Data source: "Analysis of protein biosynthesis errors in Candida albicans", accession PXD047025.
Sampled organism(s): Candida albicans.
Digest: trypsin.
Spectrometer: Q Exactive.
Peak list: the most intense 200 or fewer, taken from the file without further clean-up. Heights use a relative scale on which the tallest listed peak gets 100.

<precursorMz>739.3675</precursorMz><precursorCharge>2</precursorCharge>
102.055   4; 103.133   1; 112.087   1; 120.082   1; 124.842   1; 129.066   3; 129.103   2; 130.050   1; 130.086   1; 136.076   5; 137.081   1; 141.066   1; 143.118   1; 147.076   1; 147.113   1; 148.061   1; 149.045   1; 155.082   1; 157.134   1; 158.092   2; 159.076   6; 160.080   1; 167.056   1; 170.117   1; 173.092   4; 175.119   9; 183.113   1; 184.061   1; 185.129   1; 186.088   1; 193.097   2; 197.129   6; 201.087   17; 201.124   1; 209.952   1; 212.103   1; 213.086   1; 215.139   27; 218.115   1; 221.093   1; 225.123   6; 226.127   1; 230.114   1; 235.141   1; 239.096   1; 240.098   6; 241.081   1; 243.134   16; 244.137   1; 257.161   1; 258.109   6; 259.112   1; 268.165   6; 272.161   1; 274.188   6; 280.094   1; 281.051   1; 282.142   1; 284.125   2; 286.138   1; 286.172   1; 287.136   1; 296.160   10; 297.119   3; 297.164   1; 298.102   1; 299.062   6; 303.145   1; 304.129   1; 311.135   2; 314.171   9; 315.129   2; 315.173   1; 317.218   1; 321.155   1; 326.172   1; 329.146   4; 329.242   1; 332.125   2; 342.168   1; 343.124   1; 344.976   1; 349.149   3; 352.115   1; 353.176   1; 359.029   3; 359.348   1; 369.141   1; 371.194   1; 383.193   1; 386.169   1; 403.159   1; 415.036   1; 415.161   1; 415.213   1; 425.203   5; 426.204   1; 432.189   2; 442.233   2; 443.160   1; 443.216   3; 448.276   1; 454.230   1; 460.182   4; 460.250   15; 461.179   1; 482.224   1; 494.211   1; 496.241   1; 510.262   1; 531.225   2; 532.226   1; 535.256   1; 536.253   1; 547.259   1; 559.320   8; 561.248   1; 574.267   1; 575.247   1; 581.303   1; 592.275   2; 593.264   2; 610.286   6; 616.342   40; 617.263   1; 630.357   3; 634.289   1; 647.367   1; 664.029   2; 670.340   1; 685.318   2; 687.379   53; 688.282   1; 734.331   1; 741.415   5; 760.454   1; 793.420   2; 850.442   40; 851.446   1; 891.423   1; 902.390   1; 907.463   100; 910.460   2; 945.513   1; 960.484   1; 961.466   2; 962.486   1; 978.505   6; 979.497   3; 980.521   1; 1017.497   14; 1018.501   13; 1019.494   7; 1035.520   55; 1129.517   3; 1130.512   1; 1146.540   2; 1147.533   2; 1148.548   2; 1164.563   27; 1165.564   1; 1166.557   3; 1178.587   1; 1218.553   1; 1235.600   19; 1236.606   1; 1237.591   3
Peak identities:
- 175.119: y1 +R
- 274.188: y2 +V
- 460.250: y3 +E(cam)
- 559.320: y4 +V
- 616.342: y5 +G
- 687.379: y6 +A
- 850.442: y7 +Y
- 907.463: y8 +G
- 454.230: y8²⁺
- 1035.520: y9 +Q
- 1164.563: y10 +E
- 1235.600: y11 +A
- 243.134: b2 +EL
- 314.171: b3 +A
- 443.216: b4 +E
- 158.092: y1-NH3
- 257.161: y2-NH3
- 574.267: y10-NH3²⁺
- 225.123: b2-H2O
- 296.160: b3-H2O
- 425.203: b4-H2O
- 610.286: b6-H2O
- 902.390: b9-NH3
- 102.055: a1
- 215.139: a2
- 129.066: int. AG
- 157.134: int. LA-CO
- 173.092: int. AE-CO
- 185.129: int. LA
- 186.088: int. QG
- 193.097: int. GY-CO
- 201.087: int. AE
- 221.093: int. GY
- 230.114: int. EQ-CO
- 240.098: int. EQ-H2O
- 258.109: int. EQ
- 286.138: int. VE(cam)
- 297.119: int. EQG-H2O
- 311.135: int. AEQ-H2O
- 315.129: int. EQG
- 329.146: int. AEQ
- 349.149: int. QGY
- 386.169: int. AEQG
- 442.233: int. LAEQ
- 112.087: R-NH3 immonium
- 136.076: Y immonium
- 137.081: Y immonium isotope
- 226.127: b2-H2O isotope
- 244.137: b2 isotope
- 259.112: int. EQ isotope
- 297.164: b3-H2O isotope
- 315.173: b3 isotope
- 426.204: b4-H2O isotope
- 851.446: y7 isotope
- 1165.564: y10 isotope
- 1236.606: y11 isotope
Proposed sequence: ELAEQGYAGVE(cam)VR
Assignment confidence: probable
Runners-up: none found
Modified residues: carbamidomethylation on E11
Molecular formula: C63H100N18O23
Calculated monoisotopic mass: 1476.7209 Da
Cleavages seen: 11 of 12
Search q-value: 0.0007
Protein: Small ribosomal subunit protein uS3 (RPS3, A0A1D8PSV5)
Neutral mass: 1476.720 Da